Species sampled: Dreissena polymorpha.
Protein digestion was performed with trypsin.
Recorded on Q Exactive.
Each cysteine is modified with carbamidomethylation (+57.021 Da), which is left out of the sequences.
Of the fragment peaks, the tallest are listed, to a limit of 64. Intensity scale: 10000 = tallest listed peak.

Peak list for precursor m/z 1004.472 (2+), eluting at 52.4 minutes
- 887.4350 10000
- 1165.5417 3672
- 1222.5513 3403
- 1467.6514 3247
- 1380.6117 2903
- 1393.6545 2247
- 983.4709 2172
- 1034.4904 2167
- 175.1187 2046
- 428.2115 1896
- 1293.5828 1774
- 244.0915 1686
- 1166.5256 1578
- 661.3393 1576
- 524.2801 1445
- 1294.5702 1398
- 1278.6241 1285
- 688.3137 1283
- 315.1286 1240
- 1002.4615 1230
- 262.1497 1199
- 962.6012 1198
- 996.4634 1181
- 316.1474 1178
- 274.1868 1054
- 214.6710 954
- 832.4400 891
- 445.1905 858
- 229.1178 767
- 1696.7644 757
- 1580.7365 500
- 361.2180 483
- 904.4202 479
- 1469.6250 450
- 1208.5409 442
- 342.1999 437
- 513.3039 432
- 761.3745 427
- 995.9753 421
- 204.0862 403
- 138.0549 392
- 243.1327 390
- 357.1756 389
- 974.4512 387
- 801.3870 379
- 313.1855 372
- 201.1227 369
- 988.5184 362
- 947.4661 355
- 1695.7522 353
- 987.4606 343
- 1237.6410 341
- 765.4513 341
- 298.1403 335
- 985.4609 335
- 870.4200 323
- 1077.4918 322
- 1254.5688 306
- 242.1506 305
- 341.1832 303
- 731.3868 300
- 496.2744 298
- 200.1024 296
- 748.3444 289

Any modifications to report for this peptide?
None to report.

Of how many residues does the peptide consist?
Residues: 18.

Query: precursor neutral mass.
M = (m/z − 1.00728) × 2 = 2006.929 Da.

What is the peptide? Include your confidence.
LAQDLSSAGYDPEHYVSR (99%)

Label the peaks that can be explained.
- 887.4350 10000 [y7]
- 1165.5417 3672 [n/a]
- 1222.5513 3403 [y10]
- 1467.6514 3247 [y13]
- 1380.6117 2903 [y12]
- 1393.6545 2247 [n/a]
- 983.4709 2172 [n/a]
- 1034.4904 2167 [n/a]
- 175.1187 2046 [y1]
- 428.2115 1896 [b4]
- 1293.5828 1774 [y11]
- 244.0915 1686 [int. QD]
- 1166.5256 1578 [n/a]
- 661.3393 1576 [y5]
- 524.2801 1445 [y4]
- 1294.5702 1398 [n/a]
- 1278.6241 1285 [n/a]
- 688.3137 1283 [n/a]
- 315.1286 1240 [int. AQD]
- 1002.4615 1230 [y8]
- 262.1497 1199 [y2]
- 962.6012 1198 [n/a]
- 996.4634 1181 [n/a]
- 316.1474 1178 [int. DLS]
- 274.1868 1054 [n/a]
- 214.6710 954 [n/a]
- 832.4400 891 [n/a]
- 445.1905 858 [n/a]
- 229.1178 767 [int. DL]
- 1696.7644 757 [n/a]
- 1580.7365 500 [y14]
- 361.2180 483 [y3]
- 904.4202 479 [n/a]
- 1469.6250 450 [n/a]
- 1208.5409 442 [n/a]
- 342.1999 437 [n/a]
- 513.3039 432 [n/a]
- 761.3745 427 [n/a]
- 995.9753 421 [n/a]
- 204.0862 403 [n/a]
- 138.0549 392 [n/a]
- 243.1327 390 [n/a]
- 357.1756 389 [int. QDL]
- 974.4512 387 [n/a]
- 801.3870 379 [n/a]
- 313.1855 372 [b3]
- 201.1227 369 [int. LS]
- 988.5184 362 [n/a]
- 947.4661 355 [n/a]
- 1695.7522 353 [y15]
- 987.4606 343 [n/a]
- 1237.6410 341 [n/a]
- 765.4513 341 [n/a]
- 298.1403 335 [int. DLS-18]
- 985.4609 335 [n/a]
- 870.4200 323 [n/a]
- 1077.4918 322 [n/a]
- 1254.5688 306 [n/a]
- 242.1506 305 [n/a]
- 341.1832 303 [n/a]
- 731.3868 300 [n/a]
- 496.2744 298 [n/a]
- 200.1024 296 [int. AQ]
- 748.3444 289 [n/a]